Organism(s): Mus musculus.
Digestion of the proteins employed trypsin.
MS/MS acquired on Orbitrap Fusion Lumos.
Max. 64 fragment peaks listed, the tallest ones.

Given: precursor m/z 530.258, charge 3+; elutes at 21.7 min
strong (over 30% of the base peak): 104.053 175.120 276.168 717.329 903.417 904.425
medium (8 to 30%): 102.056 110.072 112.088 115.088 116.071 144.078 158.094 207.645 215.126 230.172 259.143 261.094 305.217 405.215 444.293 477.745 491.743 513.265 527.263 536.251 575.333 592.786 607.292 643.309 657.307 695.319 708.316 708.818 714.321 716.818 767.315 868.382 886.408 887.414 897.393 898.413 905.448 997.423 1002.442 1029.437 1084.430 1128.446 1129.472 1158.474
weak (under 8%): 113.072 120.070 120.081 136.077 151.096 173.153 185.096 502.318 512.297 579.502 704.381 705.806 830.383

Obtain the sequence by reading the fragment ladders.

At charge 3+, a precursor m/z of 530.258 gives a neutral mass of 1587.752 Da.

The y series goes from the C-terminus, and its starting value is water plus a proton (19.018):
y1 175.120: +156.102 = R
y2 276.168: +101.048 = T
y3 405.215: +129.047 = E
y4 536.251: +131.036 = M
y5 607.292: +71.041 = A
y6 767.315: +160.023 = C(+57.02)
y7 868.382: +101.067 = T
y8 997.423: +129.041 = E
y9 1128.446: +131.023 = M
Interval from the last y ion to the full peptide (MH+): 460.31 = R with the terminal +304.21

Peptide: (tmtpro)-RMETC(cam)AMETR | calculated mass: 1587.749 Da.

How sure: almost certain, 99%
What each peak is: imm. E = 102.06 | imm. M = 104.05 | imm. R-NH3 = 112.09 | y1-NH3 = 158.09 | y1 = 175.12 | y2-NH3 = 259.14 | int(ME) = 261.09 | y2 = 276.17 | intact tag = 305.22 | y3 = 405.22 | b5++ = 491.74 | b6++ = 527.26 | y4 = 536.25 | b2-NH3 = 575.33 | b7++ = 592.79 | y5 = 607.29 | b8++ = 657.31 | b3-NH3 = 704.38 | y6 = 767.32 | y7 = 868.38 | y8 = 997.42 | y9 = 1128.45